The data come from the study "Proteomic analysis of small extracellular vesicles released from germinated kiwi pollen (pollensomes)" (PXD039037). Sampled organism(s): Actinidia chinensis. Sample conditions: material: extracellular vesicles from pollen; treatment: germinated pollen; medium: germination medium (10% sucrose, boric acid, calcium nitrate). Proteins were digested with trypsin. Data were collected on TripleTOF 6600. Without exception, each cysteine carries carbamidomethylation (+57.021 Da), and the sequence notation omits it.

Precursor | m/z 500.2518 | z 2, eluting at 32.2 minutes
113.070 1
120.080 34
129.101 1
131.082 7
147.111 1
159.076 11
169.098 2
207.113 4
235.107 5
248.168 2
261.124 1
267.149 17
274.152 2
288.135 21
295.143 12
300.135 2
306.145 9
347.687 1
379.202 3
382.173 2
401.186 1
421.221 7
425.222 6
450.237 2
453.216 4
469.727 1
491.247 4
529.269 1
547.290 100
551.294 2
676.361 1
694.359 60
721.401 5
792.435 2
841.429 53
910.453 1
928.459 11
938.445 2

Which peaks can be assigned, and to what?
y1 +K 147.11, y3 +MT 379.20, y4 +A 450.24, y5 +P 547.29, y5²⁺ 274.15, y6 +F 694.36, y6²⁺ 347.69, y7 +F 841.43, y7²⁺ 421.22, y8 +S 928.46, b2 +AS 159.08, b3 +F 306.15, b4 +F 453.22, y1-H2O 129.10, y8-H2O 910.45, b3-H2O 288.14, a2 131.08, a4 425.22, p-H2O²⁺ 491.25, PA internal 169.10, SF-CO internal 207.11, SF internal 235.11, FF-CO internal 267.15, FF internal 295.14, PAM internal 300.14, PAMT internal 401.19, Imm-F 120.08

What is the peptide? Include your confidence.
ASFFPAMTK 99%